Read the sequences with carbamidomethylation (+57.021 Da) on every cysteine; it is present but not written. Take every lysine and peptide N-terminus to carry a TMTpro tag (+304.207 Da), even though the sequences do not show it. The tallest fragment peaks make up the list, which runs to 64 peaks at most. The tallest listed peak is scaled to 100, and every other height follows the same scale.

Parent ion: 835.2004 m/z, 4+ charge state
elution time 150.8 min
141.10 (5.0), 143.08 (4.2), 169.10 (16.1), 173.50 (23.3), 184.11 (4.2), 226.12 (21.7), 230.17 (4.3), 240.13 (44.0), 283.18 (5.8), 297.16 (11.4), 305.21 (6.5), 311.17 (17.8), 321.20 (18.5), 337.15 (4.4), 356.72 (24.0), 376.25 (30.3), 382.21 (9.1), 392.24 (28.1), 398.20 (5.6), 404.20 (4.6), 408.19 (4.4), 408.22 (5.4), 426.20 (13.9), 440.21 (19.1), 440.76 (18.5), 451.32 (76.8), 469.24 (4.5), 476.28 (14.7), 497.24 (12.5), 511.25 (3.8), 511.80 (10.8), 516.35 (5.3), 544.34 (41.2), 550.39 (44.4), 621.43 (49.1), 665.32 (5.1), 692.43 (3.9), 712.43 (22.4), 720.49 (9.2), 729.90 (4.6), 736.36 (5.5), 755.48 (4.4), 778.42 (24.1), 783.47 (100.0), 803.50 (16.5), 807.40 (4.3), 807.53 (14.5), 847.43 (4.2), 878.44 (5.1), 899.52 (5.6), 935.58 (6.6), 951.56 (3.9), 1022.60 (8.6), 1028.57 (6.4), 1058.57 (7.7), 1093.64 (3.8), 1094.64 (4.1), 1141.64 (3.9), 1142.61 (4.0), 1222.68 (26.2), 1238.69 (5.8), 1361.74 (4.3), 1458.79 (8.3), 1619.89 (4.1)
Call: APAPAAPAAAEPQAEAPAAAASSEQSVAVK
Estimated confidence: high, 99%
PTMs: only the fixed ones
Chemical formula: C133[13C]14H239N35[15N]4O48
Calculated mass: 3336.7811 Da
Precursor mass error: -2.6 ppm
Intensity explained: 70%
Source protein: Brain acid soluble protein 1 (Basp1, Q91XV3)
Measured neutral mass: 3336.772 Da
Stretches of unproven order: P2-A3, P4-A5, P7-A8, P12-A16, P17-A21, S22-E24
Fragment assignments: 783.47 (b6+), 451.32 (y1+), 621.43 (y3+), 550.39 (y2+), 240.13 (internal-APA), 544.34 (b3+), 376.25 (b1+), 1222.68 (b11+), 712.43 (b5+), 226.12 (internal-PQ), 440.21 (internal-PAAAE), 311.17 (internal-APAA), 169.10 (internal-PA), 807.53 (y5+), 426.20 (internal-AEPQ), 497.24 (internal-PQAEA), 297.16 (internal-PQA), 720.49 (y4+), 382.21 (internal-PAAAA), 1022.60 (b9+), 1058.57 (y19++), 935.58 (y6+), 305.21 (whole tag), 1238.69 (y9+), 408.22 (internal-PAPAA), 516.35 (a3+), 141.10 (internal-PA-CO), 469.24 (internal-PAAAAS), 755.48 (a6+), 143.08 (internal-AA), 1619.89 (y14+), 1094.64 (b10+ M+1), 951.56 (b8+), 1093.64 (b10+)

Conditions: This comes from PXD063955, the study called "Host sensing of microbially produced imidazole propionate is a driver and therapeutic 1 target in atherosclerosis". The sample under study is from Mus musculus. The protease here was trypsin. Acquisition: HCD on Orbitrap Fusion.